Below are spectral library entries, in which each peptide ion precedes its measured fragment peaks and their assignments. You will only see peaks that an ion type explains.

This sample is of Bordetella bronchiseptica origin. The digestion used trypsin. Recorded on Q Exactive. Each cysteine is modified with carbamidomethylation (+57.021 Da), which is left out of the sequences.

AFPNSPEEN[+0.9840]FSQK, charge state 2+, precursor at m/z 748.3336
mz[101.071]=22(immonium Q) mz[102.055]=15(immonium E) mz[120.081]=100(immonium F) mz[129.103]=61(y1-H2O+) mz[130.086]=18(y1-NH3+)
mz[147.113]=21(y1+) mz[191.118]=36(a2+) mz[258.145]=14(y2-NH3+) mz[299.135]=28(int PNS) mz[362.204]=14(y3+)
mz[509.270]=17(y4+) mz[624.304]=10(y5+) mz[753.339]=9(y6+) mz[979.439]=34(y8+) mz[1066.476]=30(y9+)
mz[1180.513]=20(y10+) mz[1277.564]=11(y11+)
P(correct): 0.99

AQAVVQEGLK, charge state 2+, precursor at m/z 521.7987
mz[101.072]=21(immonium Q) mz[102.056]=21(immonium E) mz[129.103]=100(y1-H2O+) mz[130.087]=21(y1-NH3+) mz[147.113]=35(y1+)
mz[172.108]=13(a2+) mz[183.077]=42(b2-NH3+) mz[200.103]=73(b2+) mz[271.141]=20(b3+) mz[317.219]=14(y3+)
mz[557.298]=8(y5-NH3+) mz[574.318]=12(y5+) mz[673.389]=19(y6+) mz[843.495]=29(y8+)
P(correct): 0.99

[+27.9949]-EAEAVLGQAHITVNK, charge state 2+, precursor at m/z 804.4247
mz[101.071]=11(immonium Q) mz[102.055]=16(immonium E) mz[110.072]=17(immonium H) mz[129.102]=22(y1-H2O+) mz[130.086]=5(y1-NH3+)
mz[143.118]=4(int AV-CO) mz[147.113]=10(y1+) mz[158.045]=4(b1+) mz[171.112]=6(int AV) mz[201.087]=28(a2+)
mz[201.123]=4(int TV) mz[229.082]=43(b2+) mz[244.129]=4(y2-NH3+) mz[261.156]=21(y2+) mz[330.128]=4(a3+)
mz[340.113]=7(b3-H2O+) mz[358.124]=100(b3+) mz[360.221]=5(y3+) mz[394.182]=6(int GQAH) mz[411.152]=7(b4-H2O+)
mz[429.161]=88(b4+) mz[461.271]=12(y4+) mz[528.231]=23(b5+) mz[574.355]=8(y5+) mz[711.412]=9(y6+)
mz[782.456]=9(y7+) mz[967.533]=27(y9+) mz[1034.493]=4(b10+) mz[1080.617]=22(y10+) mz[1179.687]=7(y11+)
mz[1250.715]=5(y12+)
P(correct): 0.90